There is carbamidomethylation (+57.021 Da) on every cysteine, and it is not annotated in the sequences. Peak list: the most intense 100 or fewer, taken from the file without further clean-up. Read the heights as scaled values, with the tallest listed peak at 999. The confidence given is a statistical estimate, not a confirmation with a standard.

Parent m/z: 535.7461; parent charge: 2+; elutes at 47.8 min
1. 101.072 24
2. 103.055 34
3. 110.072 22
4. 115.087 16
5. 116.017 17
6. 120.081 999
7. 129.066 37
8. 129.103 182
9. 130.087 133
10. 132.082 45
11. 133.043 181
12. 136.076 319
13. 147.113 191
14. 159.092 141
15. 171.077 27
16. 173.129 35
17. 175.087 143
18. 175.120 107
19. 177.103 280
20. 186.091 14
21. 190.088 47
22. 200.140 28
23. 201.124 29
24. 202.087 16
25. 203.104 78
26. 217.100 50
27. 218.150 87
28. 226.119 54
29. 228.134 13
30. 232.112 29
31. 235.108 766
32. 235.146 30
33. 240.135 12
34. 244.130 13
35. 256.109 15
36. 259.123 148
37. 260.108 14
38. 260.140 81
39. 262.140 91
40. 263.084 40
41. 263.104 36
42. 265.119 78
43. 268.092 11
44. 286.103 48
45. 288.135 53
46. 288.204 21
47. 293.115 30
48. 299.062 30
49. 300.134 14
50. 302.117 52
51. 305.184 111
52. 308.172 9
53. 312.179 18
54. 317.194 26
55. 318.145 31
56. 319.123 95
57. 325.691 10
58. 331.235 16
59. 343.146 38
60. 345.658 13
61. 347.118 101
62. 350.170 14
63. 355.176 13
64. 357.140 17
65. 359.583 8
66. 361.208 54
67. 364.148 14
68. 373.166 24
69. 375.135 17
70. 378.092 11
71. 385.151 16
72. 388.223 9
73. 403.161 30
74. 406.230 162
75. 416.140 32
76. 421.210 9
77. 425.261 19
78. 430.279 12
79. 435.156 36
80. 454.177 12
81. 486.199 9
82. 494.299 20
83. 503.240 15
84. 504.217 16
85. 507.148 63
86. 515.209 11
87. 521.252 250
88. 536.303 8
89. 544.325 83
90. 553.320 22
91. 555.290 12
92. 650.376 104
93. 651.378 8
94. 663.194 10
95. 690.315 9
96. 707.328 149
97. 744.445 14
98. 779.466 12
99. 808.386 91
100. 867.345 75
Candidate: DFTWDTSAK
Certainty: 99%
Monoisotopic mass: 1069.4716 Da
Explained intensity: 52%
Bonds covered: 7 of 8
Protein match: Glycogen synthase (glgA, A0AA87TE03)
Position in protein: 466-474
Fragment matches: immonium F at 120.081, y1-H2O at 129.103, y1-NH3 at 130.087, y1 at 147.113, immonium W at 159.092, y2-H2O at 200.140, y2-NH3 at 201.124, y2 at 218.150, a2 at 235.108, internal TW-CO at 260.140, b2 at 263.104, internal TW at 288.135, y3 at 305.184, y6-NH3++ at 345.658, b3 at 364.148, internal TWD-H2O at 385.151, y4-H2O at 388.223, internal TWD at 403.161, y4 at 406.230, y5-H2O at 503.240, y5 at 521.252, y6-NH3 at 690.315, y6 at 707.328, y7 at 808.386

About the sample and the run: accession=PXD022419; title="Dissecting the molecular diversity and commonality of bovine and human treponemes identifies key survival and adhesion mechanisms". Digestion: trypsin. Data acquired on Q Exactive.